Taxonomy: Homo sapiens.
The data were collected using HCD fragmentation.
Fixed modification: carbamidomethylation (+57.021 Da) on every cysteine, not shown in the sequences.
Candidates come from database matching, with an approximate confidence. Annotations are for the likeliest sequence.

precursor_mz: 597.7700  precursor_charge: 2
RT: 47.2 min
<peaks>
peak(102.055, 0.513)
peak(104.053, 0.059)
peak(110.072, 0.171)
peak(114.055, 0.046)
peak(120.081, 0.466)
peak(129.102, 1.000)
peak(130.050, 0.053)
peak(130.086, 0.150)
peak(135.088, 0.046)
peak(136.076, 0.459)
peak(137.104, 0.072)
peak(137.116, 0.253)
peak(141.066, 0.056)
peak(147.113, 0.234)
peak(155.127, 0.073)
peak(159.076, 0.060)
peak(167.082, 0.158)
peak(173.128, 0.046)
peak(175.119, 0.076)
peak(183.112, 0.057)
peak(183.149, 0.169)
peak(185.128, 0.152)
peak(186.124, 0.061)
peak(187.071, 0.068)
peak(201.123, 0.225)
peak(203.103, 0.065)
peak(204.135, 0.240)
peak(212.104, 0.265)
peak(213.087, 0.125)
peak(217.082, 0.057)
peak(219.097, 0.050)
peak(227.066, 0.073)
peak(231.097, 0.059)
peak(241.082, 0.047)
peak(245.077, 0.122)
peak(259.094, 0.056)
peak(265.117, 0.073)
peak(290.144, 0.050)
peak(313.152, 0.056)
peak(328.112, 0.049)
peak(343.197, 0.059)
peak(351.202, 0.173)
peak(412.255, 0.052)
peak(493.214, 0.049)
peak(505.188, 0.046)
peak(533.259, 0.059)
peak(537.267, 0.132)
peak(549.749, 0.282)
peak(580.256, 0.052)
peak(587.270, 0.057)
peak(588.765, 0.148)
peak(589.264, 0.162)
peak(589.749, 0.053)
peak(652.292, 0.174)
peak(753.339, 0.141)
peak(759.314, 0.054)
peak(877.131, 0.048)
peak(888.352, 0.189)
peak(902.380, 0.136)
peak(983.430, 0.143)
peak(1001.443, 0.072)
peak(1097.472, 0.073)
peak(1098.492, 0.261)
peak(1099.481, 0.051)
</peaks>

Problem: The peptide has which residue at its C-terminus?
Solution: Lysine [K].

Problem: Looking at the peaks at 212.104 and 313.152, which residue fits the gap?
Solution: They sit 101.048 apart, and that matches threonine (T) (residue mass 101.048).

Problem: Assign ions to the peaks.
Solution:
- 129.102: y(1)-H2O+
- 102.055: immonium E
- 120.081: immonium F
- 212.104: b(2)+
- 204.135: y(2)+
- 147.113: y(1)+
- 652.292: y(6)+
- 351.202: y(3)+
- 589.264: precursor-NH3++
- 130.086: y(1)-NH3+
- 588.765: precursor-H2O++
- 983.430: y(9)+
- 753.339: y(7)+
- 537.267: y(5)+
- 1097.472: y(10)+
- 186.124: y(2)-H2O+
- 313.152: b(3)+

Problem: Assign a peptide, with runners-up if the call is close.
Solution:
  PNTETN(deam)GEFGK (99%)

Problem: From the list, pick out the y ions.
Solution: y1, y2, y3, y5, y6, y7, y9 and y10.